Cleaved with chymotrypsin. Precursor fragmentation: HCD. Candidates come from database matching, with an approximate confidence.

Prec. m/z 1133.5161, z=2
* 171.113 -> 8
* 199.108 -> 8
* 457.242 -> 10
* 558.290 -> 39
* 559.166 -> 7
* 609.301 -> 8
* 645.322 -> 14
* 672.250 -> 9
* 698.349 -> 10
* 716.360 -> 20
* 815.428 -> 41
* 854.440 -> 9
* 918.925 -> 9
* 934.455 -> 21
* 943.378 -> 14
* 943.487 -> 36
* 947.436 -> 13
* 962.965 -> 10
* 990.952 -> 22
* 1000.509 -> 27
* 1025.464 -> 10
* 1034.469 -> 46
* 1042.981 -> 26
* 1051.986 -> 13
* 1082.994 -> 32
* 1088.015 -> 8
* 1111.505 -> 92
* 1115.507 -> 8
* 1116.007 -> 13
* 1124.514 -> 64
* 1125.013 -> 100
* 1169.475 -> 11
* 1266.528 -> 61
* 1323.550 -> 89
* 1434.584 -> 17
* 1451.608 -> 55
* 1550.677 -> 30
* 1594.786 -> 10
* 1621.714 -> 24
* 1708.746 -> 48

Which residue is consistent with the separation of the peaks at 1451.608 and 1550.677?
A difference of 99.069 is observed; it matches valine (V), residue mass 99.068.

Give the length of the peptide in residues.
21 residues in total.

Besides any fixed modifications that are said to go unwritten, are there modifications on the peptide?
Affirmative: carbamidomethylation on C18 and carbamidomethylation on C20.

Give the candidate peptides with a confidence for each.
TPSSGKSAVQGPPERDLC[+57.0215]GC[+57.0215]Y
How sure: 99%

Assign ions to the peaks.
559.166: y4, 672.250: y5, 943.378: y7, 1169.475: y9, 1266.528: y10, 1323.550: y11, 1451.608: y12, 1550.677: y13, 1621.714: y14, 1708.746: y15, 918.925: y16(2+), 947.436: y17(2+), 990.952: y18(2+), 1034.469: y19(2+), 1082.994: y20(2+), 199.108: b2, 558.290: b6, 645.322: b7, 716.360: b8, 815.428: b9, 943.487: b10, 1000.509: b11, 1594.786: b16, 854.440: b17(2+), 934.455: b18(2+), 962.965: b19(2+), 1042.981: b20(2+), 1434.584: y12-NH3, 1025.464: y19-H2O(2+), 698.349: b8-H2O, 171.113: a2, 1124.514: parent-H2O(2+), 1125.013: parent-NH3(2+), 457.242: internal PSSGK

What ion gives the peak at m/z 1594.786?
The ion b16 accounts for m/z 1594.786: the first 16 residues (TPSSGKSAVQGPPERD), charge 1+.

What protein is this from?
Immunoglobulin heavy constant alpha 1 (IGHA1, P01876), residues 163 to 183 (other genes whose proteins hold it: 1).

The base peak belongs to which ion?
The ion parent-NH3(2+) accounts for m/z 1125.013: the whole peptide after loss of ammonia.

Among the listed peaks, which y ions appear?
y4, y5, y7, y9, y10, y11, y12, y13, y14, y15, y16, y17, y18, y19 and y20.